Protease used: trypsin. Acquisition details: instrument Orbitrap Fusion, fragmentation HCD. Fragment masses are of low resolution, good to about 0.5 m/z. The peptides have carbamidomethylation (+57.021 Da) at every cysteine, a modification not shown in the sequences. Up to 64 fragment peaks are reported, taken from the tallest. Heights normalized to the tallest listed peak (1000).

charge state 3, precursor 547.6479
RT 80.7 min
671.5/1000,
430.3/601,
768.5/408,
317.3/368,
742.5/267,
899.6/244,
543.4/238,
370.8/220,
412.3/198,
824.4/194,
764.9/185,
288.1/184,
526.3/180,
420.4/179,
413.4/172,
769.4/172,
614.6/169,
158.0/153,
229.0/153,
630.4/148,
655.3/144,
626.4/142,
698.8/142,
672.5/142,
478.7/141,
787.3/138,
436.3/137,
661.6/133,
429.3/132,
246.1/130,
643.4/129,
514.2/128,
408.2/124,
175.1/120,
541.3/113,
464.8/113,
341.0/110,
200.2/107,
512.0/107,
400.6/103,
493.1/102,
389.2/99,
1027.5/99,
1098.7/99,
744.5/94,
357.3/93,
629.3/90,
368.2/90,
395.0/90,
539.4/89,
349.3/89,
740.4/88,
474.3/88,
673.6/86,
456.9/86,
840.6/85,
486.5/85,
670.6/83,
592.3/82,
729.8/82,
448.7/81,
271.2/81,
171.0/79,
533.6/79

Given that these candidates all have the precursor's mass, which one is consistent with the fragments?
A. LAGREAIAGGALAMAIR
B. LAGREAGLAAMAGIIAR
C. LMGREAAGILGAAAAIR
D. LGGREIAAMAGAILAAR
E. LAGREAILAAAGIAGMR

It's D: LGGREIAAMAGAILAAR.

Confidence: 0.99
What each peak is: {"171.0": "b2", "175.1": "y1", "200.2": "a3", "246.1": "y2", "317.3": "y3", "349.3": "b7^2+", "412.3": "y4-18", "430.3": "y4", "543.4": "y5", "614.6": "y6", "626.4": "b6", "629.3": "y13^2+", "671.5": "y7", "672.5": "y7 M+1", "742.5": "y8", "768.5": "b8", "769.4": "b8 M+1", "899.6": "b9", "1027.5": "b11", "1098.7": "b12"}